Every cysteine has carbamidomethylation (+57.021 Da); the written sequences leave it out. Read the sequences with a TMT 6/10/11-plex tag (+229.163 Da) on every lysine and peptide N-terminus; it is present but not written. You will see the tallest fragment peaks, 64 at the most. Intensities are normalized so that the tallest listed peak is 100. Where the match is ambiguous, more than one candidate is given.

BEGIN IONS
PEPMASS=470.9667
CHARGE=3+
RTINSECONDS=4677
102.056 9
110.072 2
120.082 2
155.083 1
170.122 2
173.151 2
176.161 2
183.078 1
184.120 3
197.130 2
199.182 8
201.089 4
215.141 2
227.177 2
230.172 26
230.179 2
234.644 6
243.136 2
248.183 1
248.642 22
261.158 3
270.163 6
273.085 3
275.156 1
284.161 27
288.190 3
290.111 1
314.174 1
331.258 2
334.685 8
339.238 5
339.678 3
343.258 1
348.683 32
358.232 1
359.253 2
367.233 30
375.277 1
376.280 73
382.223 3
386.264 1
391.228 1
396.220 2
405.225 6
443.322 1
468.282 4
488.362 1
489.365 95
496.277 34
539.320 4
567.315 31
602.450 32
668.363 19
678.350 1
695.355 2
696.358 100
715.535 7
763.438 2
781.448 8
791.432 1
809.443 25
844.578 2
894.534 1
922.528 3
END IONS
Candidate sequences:
1) HEAELLLK (prob. 0.99)
Mods: only the fixed ones | Mass error: +9.5 ppm | Intensity explained: 91% | Bond coverage: 7 of 7 | Source protein: DivIVA family protein (Dhaf_4043, B8FT37) | Protein's organism: Desulfitobacterium hafniense | Neutral mass: 1409.878 Da | Residues the ladder does not order: none
Annotation:
ion	m/z
y1	376.280
y2	489.365
y3	602.450
y4	715.535
y5	844.578
b1	367.233
b1++	184.120
b2	496.277
b2++	248.642
b3	567.315
b3++	284.161
b4	696.358
b4++	348.683
b5	809.443
b5++	405.225
b6	922.528
y1-NH3	359.253
b3-H2O++	275.156
b4-H2O	678.350
b4-H2O++	339.678
b5-H2O	791.432
b5-H2O++	396.220
a1	339.238
a2	468.282
a3	539.320
a4	668.363
a5	781.448
a6	894.534
internal EA-H2O	183.078
internal LL-CO	199.182
internal EA	201.089
internal EL-CO	215.141
internal LL	227.177
internal EL	243.136
internal AEL	314.174
immonium E	102.056
immonium H	110.072
whole tag	230.172

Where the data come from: The sample material stems from Desulfitobacterium hafniense DCB-2. Experimental condition: strain: DCB-2; material: cells; extract: OFF-Gel peptide fraction; fraction: 04. The protease here was trypsin. MS/MS on Orbitrap Fusion Lumos, fragmentation by HCD.